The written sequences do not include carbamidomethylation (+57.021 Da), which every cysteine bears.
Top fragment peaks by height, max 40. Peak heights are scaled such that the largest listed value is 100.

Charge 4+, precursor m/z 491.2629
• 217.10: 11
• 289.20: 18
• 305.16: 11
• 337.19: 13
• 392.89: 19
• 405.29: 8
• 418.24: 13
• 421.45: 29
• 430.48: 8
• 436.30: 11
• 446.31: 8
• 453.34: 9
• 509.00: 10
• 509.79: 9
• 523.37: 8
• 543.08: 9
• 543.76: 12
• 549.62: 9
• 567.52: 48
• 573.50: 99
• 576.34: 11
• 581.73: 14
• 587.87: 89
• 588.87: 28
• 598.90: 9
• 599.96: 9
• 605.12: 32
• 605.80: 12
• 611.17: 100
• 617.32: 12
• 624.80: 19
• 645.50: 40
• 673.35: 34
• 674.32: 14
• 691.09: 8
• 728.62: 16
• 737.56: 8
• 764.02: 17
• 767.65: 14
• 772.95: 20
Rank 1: MIAHLAELHCLPSALASK
Probability correct: 99%
Elemental formula: C86H144N24O24S2; Monoisotopic mass: 1961.0227 Da; Precursor error: -0.1 ppm; Explained intensity: 49%; Bond coverage: 10 of 17; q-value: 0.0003; From protein: Phosphotransferase (TCDM_04644, V5BQ43); Position in protein: 318-335; Taxon: Trypanosoma cruzi; Neutral mass: 1961.022 Da; Residues the ladder does not order: A3-H4, L5-E7, L8-H9, C10-L11, A16-K18
Peak annotations: 611.17: y17+++, 573.50: y16+++, 645.50: b11++, 673.35: y7, 772.95: b14++, 764.02: b14-H2O++, 674.32: y7 iso1, 337.19: y7++, 418.24: y4, 217.10: a2 or y2-NH3, 305.16: y3, 576.34: y6, 509.00: b9++, 453.34: b4, 598.90: y11++, 430.48: b11+++, 737.56: b13++

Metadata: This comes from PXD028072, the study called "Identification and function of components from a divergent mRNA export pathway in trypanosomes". In terms of species, the sample is from Trypanosoma cruzi Dm28c. The protease used was trypsin. Which instrument? LTQ Orbitrap XL ETD. MS2 resolution: low (0.5 m/z tolerance).